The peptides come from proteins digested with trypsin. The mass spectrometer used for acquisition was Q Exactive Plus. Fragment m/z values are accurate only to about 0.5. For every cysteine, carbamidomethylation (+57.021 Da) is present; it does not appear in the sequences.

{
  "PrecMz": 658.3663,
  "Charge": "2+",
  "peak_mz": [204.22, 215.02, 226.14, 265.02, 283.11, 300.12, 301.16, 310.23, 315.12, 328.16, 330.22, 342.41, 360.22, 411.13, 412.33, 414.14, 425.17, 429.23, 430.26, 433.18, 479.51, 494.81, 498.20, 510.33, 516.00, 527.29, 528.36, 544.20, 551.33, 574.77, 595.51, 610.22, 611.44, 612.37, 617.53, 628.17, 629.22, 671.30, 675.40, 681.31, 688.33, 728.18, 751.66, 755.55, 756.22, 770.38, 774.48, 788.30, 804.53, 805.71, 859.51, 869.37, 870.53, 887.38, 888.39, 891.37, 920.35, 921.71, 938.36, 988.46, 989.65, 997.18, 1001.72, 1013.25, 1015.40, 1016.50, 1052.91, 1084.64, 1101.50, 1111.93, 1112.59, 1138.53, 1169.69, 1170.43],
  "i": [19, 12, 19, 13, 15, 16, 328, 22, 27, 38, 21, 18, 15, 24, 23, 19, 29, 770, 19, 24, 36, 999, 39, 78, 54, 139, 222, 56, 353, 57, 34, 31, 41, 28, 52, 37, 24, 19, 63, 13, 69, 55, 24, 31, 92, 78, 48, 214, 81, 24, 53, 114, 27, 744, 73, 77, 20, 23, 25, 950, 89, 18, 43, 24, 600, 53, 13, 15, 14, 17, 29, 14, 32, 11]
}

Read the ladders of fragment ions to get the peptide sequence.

The 2+ precursor ion, m/z 658.3663, has neutral mass 1314.718 Da.

y ladder as read from the C-terminus, with water plus a proton (19.018) as the base:
y(n) 301.16: +282.14 = a gap of unknown composition
y(n) 429.23: +128.07 = K/Q
y(n) 528.36: +99.13 = V
y(n) 804.53: +276.17 = possibly E + F, or E + M(+15.99), or L/I + Y (order not shown)
y(n) 891.37: +86.84 = S
y(n) 988.46: +97.09 = P
Last y -> MH+ (whole peptide): 327.27 = a gap of unknown composition

For the b series, read from the N-terminus and start from a proton (1.007):
b(n) 328.16: +327.15 = a gap of unknown composition
b(n) 425.17: +97.01 = P
b(n) 675.40: +250.23 = possibly H + L/I, or S + Y (order not shown)
b(n) 788.30: +112.90 = L/I
b(n) 887.38: +99.08 = V
b(n) 1015.40: +128.02 = K/Q
b(n) 1112.59: +97.19 = P
b(n) 1169.69: +57.10 = G
Gap between the last b ion and the whole peptide (MH+, less water): 128.02 = K/Q

Joining the ladders at b 675.40 and y 804.53: 163.20 = Y

Together the steps give {327.15}PSYLV(K/Q)PG(K/Q), with each open stretch written as its mass. L stands for leucine or isoleucine, which have the same mass.

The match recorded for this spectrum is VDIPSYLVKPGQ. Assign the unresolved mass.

VDI accounts for the 327.15 gap (calc. 327.179).
The peptide's calculated mass is 1314.718 Da.

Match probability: 0.99
Peak assignments:
ion	m/z
y9(2+)	494.81
y9	988.46
y4	429.23
b8	887.38
b9	1015.40
y10(2+)	551.33
y3	301.16
y5	528.36
b7	788.30
b8-H2O	869.37
y9 13C	989.65
y7	804.53
y5-H2O	510.33
b7-H2O	770.38
y8	891.37
b8 13C	888.39
b6	675.40
b9 13C	1016.50
a8	859.51
b3	328.16
b11	1169.69
b4	425.17
b10	1112.59
b8-H2O 13C	870.53
y7 13C	805.71
y4-H2O	411.13
b3-H2O	310.23
y4 13C	430.26